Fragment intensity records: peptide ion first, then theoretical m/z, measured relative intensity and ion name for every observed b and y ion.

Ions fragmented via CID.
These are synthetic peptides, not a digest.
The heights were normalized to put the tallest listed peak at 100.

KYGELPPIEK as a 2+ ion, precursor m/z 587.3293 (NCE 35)
276.155 = 8 [y2]
292.166 = 9 [b2]
344.687 = 2 [b6^2]
349.187 = 1 [b3]
389.239 = 3 [y3]
393.213 = 3 [b7^2]
441.750 = 1 [y8^2]
478.230 = 7 [b4]
486.292 = 11 [y4]
514.277 = 3 [b9^2]
523.282 = 3 [y9^2]
591.314 = 18 [b5]
688.366 = 6 [b6]
696.429 = 29 [y6]
785.419 = 2 [b7]
825.472 = 5 [y7]
882.493 = 72 [y8]
898.503 = 26 [b8]
1027.546 = 27 [b9]
1045.556 = 100 [y9]

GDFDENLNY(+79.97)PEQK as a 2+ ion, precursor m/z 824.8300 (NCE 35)
275.171 = 4 [y2]
320.124 = 3 [b3]
404.214 = 1 [y3]
435.151 = 5 [b4]
486.215 = 1 [y7^2]
501.267 = 100 [y4]
543.237 = 2 [y8^2]
564.194 = 8 [b5]
607.758 = 9 [y9^2]
665.272 = 9 [y10^2]
678.237 = 15 [b6]
738.806 = 24 [y11^2]
744.296 = 42 [y5]
791.321 = 26 [b7]
796.319 = 38 [y12^2]
858.339 = 50 [y6]
905.364 = 9 [b8]
971.423 = 27 [y7]
1085.466 = 25 [y8]
1148.393 = 49 [b9]
1214.509 = 6 [y9]
1245.446 = 1 [b10]
1329.536 = 3 [y10]
1374.489 = 7 [b11]
1476.604 = 2 [y11]
1502.547 = 11 [b12]

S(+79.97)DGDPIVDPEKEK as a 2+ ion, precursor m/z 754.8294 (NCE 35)
276.155 = 2 [y2]
340.054 = 2 [b3]
404.250 = 5 [y3]
455.081 = 5 [b4]
479.266 = 1 [y8^2]
527.793 = 100 [y9^2]
533.293 = 1 [y4]
585.306 = 9 [y10^2]
613.817 = 61 [y11^2]
617.255 = 2 [b11^2]
630.346 = 64 [y5]
665.218 = 5 [b6]
671.330 = 23 [y12^2]
681.777 = 2 [b12^2]
745.373 = 32 [y6]
764.286 = 2 [b7]
844.441 = 14 [y7]
879.313 = 14 [b8]
957.525 = 2 [y8]
1054.578 = 48 [y9]
1105.409 = 1 [b10]
1362.546 = 2 [b12]

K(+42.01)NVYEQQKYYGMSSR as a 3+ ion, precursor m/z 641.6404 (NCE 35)
262.151 = 1 [y2]
285.156 = 17 [b2]
338.669 = 2 [b5^2]
349.183 = 4 [y3]
350.658 = 2 [y6^2]
384.224 = 19 [b3]
432.189 = 1 [y7^2]
480.223 = 5 [y4]
496.237 = 10 [y8^2]
530.775 = 3 [b8^2]
537.245 = 37 [y5]
547.287 = 5 [b4]
560.266 = 3 [y9^2]
612.306 = 12 [b9^2]
624.296 = 13 [y10^2]
676.330 = 5 [b5]
688.817 = 12 [y11^2]
693.838 = 8 [b10^2]
700.308 = 31 [y6]
770.348 = 100 [y12^2]
787.869 = 2 [b12^2]
804.389 = 3 [b6]
819.883 = 97 [y13^2]
863.372 = 20 [y7]
874.901 = 1 [b14^2]
876.904 = 32 [y14^2]
932.447 = 8 [b7]
991.467 = 3 [y8]
1060.542 = 3 [b8]
1119.525 = 1 [y9]
1223.605 = 1 [b9]

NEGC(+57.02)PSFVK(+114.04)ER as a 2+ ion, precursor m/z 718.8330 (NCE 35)
244.093 = 9 [b2]
301.114 = 7 [b3]
304.162 = 3 [y2]
461.145 = 20 [b4]
488.764 = 13 [y7^2]
546.299 = 16 [y3]
568.779 = 9 [y8^2]
597.290 = 13 [y9^2]
645.368 = 14 [y4]
661.812 = 14 [y10^2]
792.436 = 7 [y5]
879.468 = 6 [y6]
891.367 = 3 [b8]
976.521 = 100 [y7]
1133.504 = 3 [b9]
1136.552 = 5 [y8]
1193.573 = 12 [y9]
1262.547 = 2 [b10]

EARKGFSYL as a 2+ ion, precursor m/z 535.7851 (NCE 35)
201.087 = 2 [b2]
243.145 = 2 [b4^2]
295.165 = 33 [y2]
345.190 = 7 [b6^2]
357.188 = 14 [b3]
382.197 = 7 [y3]
388.706 = 5 [b7^2]
435.745 = 8 [y7^2]
470.238 = 79 [b8^2]
471.264 = 100 [y8^2]
485.283 = 14 [b4]
542.305 = 8 [b5]
586.287 = 1 [y5]
689.373 = 35 [b6]
714.382 = 10 [y6]
776.405 = 19 [b7]
870.483 = 5 [y7]
939.468 = 9 [b8]
941.520 = 3 [y8]